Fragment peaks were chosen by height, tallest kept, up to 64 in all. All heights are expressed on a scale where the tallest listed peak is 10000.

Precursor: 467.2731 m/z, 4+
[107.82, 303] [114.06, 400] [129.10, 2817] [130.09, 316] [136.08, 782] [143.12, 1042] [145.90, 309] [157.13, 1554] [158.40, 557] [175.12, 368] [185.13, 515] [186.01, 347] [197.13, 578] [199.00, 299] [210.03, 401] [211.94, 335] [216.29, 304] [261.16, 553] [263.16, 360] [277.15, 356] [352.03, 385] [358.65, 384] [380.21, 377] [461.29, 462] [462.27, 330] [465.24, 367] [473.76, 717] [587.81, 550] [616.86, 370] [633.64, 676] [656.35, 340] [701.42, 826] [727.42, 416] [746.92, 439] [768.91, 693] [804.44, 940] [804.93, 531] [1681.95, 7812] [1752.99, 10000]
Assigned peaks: 261.16 -> y2 +NK | 1681.95 -> y15 | 1752.99 -> y16 +A | 185.13 -> b2 +LA | 129.10 -> y1-H2O | 130.09 -> y1-NH3 | 157.13 -> a2
Proposed sequence: LAAVGPRLPARQDLFNK (0.60)
Neutral mass: 1865.063 Da

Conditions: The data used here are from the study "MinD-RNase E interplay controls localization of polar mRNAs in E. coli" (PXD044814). The sample was prepared from Escherichia coli. Sample details: strain: chi1488 (minicell-producing); material: minicells (cell poles); extract: anti-GFP pull-down of MS2-GFP-bound RNA, on-bead tryptic digest. Proteolytic enzyme: trypsin. Acquisition was done on Q Exactive Plus. These are deconvoluted peaks, so an ion of higher charge, the precursor included, can appear at its 1+ m/z.